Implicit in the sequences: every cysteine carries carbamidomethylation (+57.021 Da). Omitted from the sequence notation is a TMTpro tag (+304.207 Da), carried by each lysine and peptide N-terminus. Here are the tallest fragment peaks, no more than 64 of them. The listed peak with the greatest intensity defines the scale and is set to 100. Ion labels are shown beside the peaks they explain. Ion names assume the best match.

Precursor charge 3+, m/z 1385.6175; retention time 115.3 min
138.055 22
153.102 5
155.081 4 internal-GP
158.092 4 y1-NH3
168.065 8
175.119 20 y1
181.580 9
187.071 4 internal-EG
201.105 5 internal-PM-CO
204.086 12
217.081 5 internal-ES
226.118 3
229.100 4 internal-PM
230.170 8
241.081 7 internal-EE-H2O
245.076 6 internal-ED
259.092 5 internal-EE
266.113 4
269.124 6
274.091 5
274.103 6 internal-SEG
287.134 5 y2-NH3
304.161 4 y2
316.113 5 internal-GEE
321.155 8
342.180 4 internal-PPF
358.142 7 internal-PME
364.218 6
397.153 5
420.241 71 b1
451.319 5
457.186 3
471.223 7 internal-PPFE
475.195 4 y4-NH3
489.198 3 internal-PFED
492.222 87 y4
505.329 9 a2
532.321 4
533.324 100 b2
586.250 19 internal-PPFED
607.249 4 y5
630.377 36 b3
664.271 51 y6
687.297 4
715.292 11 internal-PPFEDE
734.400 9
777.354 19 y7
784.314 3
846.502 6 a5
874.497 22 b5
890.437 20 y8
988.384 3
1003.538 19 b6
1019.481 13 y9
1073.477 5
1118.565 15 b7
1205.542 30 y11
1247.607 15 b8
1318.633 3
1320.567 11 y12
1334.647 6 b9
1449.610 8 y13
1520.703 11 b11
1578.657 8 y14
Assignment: DLPPFEDESEGLLGTEGPMEEEEDGEELIGDGMER (99%)
Theoretical neutral mass: 4153.8316 Da; Error: -0.2 ppm; Backbone bonds with an ion: 21 of 34; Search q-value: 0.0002; Protein match: DNA replication licensing factor MCM2 (Mcm2, P97310); Species: Mus musculus

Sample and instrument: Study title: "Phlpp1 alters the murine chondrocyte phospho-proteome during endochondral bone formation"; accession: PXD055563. Organism: Mus musculus. Sample conditions: material: chondrocytes; extract: total protein (unenriched); fraction: 03. Proteolysis was carried out with trypsin. Mass spectrometer: Orbitrap Fusion Lumos.